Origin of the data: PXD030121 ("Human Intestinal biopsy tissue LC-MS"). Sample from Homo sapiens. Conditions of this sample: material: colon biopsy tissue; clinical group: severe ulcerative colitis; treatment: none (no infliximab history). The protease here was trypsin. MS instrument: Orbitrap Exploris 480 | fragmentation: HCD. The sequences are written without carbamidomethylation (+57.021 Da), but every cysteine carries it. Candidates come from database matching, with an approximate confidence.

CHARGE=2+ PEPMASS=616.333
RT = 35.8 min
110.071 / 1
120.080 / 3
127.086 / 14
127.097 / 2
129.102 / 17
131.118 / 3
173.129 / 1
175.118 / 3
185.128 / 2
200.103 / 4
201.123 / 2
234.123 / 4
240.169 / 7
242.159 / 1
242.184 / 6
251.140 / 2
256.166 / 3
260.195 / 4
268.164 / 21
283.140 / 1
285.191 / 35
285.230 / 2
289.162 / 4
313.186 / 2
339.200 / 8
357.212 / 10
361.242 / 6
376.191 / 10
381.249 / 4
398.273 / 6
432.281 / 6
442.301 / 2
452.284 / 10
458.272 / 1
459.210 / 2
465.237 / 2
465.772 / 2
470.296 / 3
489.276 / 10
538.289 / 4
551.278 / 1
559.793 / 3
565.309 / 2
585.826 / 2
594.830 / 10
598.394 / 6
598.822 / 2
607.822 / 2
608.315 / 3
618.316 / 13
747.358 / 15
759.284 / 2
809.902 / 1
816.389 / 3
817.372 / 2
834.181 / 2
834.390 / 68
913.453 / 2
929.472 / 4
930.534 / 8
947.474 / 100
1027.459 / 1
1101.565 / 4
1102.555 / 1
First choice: LK[+43.0058]LSEELSGGR (good)
Modified residues: carbamylation on K2; Formula: C51H90N16O19; Monoisotopic mass: 1230.6568 Da; Share of listed intensity explained: 63%; Organism: Homo sapiens
Peaks accounted for:
* 173.129 = LS-CO internal
* 175.118 = y1
* 201.123 = LS internal
* 268.164 = b2-NH3
* 285.191 = b2
* 289.162 = y3
* 376.191 = y4
* 381.249 = b3-NH3
* 398.273 = b3
* 465.237 = y9-H2O++
* 489.276 = y5
* 551.278 = y10-NH3++
* 559.793 = y10++
* 607.822 = parent-NH3++
* 618.316 = y6
* 747.358 = y7
* 816.389 = y8-H2O
* 817.372 = y8-NH3
* 834.390 = y8
* 929.472 = y9-H2O
* 947.474 = y9